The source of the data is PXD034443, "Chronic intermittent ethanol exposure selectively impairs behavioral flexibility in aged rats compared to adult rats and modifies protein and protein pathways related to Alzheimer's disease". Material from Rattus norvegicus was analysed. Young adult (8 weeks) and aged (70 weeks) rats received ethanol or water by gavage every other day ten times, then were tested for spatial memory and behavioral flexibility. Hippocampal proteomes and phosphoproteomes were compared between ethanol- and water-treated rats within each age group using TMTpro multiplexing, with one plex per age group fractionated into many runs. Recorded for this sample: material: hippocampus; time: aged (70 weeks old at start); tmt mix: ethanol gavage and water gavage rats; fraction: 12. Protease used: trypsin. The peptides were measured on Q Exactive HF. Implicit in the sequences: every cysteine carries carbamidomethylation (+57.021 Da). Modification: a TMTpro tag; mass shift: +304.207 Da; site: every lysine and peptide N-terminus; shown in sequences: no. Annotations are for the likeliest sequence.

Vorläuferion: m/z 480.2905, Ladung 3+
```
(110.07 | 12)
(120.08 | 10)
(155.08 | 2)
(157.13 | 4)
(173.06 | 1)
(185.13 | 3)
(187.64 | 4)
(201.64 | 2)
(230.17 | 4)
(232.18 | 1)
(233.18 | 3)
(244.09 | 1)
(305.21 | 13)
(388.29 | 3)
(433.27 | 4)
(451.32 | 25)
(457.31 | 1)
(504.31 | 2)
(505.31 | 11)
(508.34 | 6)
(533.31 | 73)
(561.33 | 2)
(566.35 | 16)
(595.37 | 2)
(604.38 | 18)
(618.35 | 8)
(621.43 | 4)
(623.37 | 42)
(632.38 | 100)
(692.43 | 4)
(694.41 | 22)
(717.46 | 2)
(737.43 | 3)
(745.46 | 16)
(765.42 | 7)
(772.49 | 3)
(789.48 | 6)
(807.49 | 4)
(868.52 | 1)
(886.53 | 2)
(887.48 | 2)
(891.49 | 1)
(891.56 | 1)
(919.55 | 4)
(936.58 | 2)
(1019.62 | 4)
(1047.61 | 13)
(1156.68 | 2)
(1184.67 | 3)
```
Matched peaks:
451.32  y1 +K
566.35  y2 +D
623.37  y3 +G
694.41  y4 +A
807.49  y5 +L
533.31  b2 +PM
632.38  b3 +V
745.46  b4 +L
789.48  y5-H2O
505.31  a2
604.38  a3
717.46  a4
157.13  int. LA-CO
173.06  int. GD
185.13  int. LA
244.09  int. AGD
305.21  intact tag
Leading candidate: PMVLAGDK
How sure: 0.99
Also possible: nothing close
Theoretical neutral mass: 1437.8511 Da
Error: -1.0 ppm
Matched intensity: 74%
Backbone bonds with an ion: 6 of 7
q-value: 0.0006
Protein match: Voltage-dependent calcium channel subunit alpha-2/delta-1 (Cacna2d1, P54290)
Position in protein: 432-439
Taxon: Rattus norvegicus
Neutral mass: 1437.850 Da
Residues the ladder does not order: P1-M2